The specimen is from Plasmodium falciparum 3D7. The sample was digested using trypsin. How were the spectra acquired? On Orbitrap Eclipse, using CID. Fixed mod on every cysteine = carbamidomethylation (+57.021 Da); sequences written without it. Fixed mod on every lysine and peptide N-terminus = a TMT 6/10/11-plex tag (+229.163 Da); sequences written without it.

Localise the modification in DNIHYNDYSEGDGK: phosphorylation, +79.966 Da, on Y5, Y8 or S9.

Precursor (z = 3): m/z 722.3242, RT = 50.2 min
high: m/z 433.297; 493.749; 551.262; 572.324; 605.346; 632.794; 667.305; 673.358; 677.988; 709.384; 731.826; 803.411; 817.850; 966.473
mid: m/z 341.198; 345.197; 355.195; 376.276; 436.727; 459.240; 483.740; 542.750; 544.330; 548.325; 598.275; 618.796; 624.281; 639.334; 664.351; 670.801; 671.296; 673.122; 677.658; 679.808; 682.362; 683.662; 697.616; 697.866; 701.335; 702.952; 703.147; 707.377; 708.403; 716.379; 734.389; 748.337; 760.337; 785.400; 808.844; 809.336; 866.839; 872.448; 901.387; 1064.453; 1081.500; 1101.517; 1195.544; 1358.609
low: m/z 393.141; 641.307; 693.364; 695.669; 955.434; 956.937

The modified site is S9, giving DNIHYNDYS(+79.97)EGDGK. S9 accounts for b(8)^2 at 632.794 and y(6) at 901.387, which Y8 cannot do. b(6)^2 at 493.749, b(7)^2 at 551.262 and b(8)^2 at 632.794 can be matched with the modification on S9, but not with it on Y5.

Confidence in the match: 99%
Fragment annotation: b(1) = 345.20, b(4)^2 = 355.20, y(1) = 376.28, int. YND = 393.14, y(2) = 433.30, b(5)^2 = 436.73, b(2) = 459.24, y(7)-H3PO4^2 = 483.74, b(6)^2 = 493.75, b(7)-NH3^2 = 542.75, a(3) = 544.33, y(3) = 548.33, b(7)^2 = 551.26, b(3) = 572.32, y(9)-H3PO4^2 = 598.28, y(4) = 605.35, b(8)-NH3^2 = 624.28, b(8)^2 = 632.79, b(9)-H3PO4^2 = 667.31, y(10)-H3PO4^2 = 679.81, b(4) = 709.38, y(5)-H2O = 716.38, b(10)-H3PO4^2 = 731.83, y(5) = 734.39, y(11)-H3PO4^2 = 748.34, b(11)-H3PO4^2 = 760.34, y(6)-H3PO4 = 803.41, b(12)-H3PO4^2 = 817.85, b(12)^2 = 866.84, b(5) = 872.45, y(6) = 901.39, y(7)-H3PO4 = 966.47, y(7) = 1064.45, y(8)-H3PO4 = 1081.50, b(7) = 1101.52, y(9)-H3PO4 = 1195.54, y(10)-H3PO4 = 1358.61